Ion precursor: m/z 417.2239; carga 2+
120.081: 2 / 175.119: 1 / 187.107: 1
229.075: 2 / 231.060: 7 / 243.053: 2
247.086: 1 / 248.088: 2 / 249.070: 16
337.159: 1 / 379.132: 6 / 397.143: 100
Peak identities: no ion series assigned
Peptide call: EMLEALK
P(correct): 0.50
Close rivals: EMIEALK (confidence 0.10)
These differ only by I and L, which have the same mass.
Measured neutral mass: 832.433 Da

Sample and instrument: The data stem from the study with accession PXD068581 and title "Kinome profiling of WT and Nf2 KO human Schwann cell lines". Derived from Homo sapiens. Recorded for this sample: strain: hTERT ipn02.3 2lambda Schwann cell line; material: cultured Schwann cells; genotype: NF2 knockout; clone: NF2 knockout clone 3; medium: DMEM with 10% fetal bovine serum; extract: multiplexed kinase inhibitor bead (MIB) enrichment. Enzymatic digestion was performed using trypsin. The instrument was Q Exactive HF, and the fragmentation method was HCD.